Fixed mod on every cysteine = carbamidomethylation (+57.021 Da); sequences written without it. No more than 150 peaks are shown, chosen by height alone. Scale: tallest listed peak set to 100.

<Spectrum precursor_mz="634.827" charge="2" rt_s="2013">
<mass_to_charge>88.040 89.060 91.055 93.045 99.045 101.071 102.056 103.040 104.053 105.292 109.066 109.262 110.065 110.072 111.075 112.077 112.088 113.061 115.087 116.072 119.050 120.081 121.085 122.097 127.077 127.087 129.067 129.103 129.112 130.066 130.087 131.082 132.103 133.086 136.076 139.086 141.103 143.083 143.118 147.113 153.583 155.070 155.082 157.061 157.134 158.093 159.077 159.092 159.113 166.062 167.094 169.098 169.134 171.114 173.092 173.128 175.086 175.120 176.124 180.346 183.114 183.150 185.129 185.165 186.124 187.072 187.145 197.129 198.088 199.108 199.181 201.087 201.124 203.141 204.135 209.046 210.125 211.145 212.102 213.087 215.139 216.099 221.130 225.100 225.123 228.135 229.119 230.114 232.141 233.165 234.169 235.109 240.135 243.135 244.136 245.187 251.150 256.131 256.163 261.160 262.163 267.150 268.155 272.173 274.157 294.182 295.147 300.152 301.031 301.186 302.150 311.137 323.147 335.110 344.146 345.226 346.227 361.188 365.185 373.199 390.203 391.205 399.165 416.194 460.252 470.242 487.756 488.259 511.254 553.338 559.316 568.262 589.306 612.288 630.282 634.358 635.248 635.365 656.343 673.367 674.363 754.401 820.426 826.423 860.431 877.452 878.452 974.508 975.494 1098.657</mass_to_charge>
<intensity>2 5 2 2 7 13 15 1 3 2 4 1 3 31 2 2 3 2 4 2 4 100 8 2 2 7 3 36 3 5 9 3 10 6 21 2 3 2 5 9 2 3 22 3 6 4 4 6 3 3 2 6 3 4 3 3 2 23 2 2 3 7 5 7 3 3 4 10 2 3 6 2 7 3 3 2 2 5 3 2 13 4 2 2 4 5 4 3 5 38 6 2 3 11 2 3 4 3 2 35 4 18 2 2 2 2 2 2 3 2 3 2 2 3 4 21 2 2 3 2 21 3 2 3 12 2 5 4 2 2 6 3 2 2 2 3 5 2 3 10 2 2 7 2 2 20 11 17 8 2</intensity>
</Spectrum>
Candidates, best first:
- FFPGFNVDLGR (prob. 99%)
Mods: none | Theoretical neutral mass: 1267.6350 Da | Intensity explained: 32% | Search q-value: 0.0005 | Source protein: Large ribosomal subunit protein bL27 (rpmA, A0A0K2G8Y6) | Protein positions: 45-55
Labelled peaks: immonium D = 88.040, immonium R-NH3 = 112.088, immonium F = 120.081, immonium F M+1 = 121.085, immonium R = 129.112, y1-NH3 = 158.093, y1 = 175.120, y1 M+1 = 176.124, y2 = 232.141, a2 = 267.150, a2 M+1 = 268.155, b2 = 295.147, internal-FPG = 302.150, y3 = 345.226, y3 M+1 = 346.227, internal-FNV = 361.188, internal-PGFN = 416.194, y4 = 460.252, y9^2 = 487.756, y9^2 M+1 = 488.259, y5 = 559.316, y6-NH3 = 656.343, y6 = 673.367, y7 = 820.426, y8-NH3 = 860.431, y8 = 877.452, y8 M+1 = 878.452, y9 = 974.508

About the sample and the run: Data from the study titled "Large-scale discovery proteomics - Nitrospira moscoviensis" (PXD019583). Sample origin: Nitrospira moscoviensis. The sample: strain: M-1; genome: NZ_CP011801.1; material: cells; medium: NOB mineral salts medium with nitrite; setting: membrane bioreactor, steady state; extract: membrane protein fraction (DDM solubilised). Protease used: trypsin. Mass spectrometer used: Q Exactive.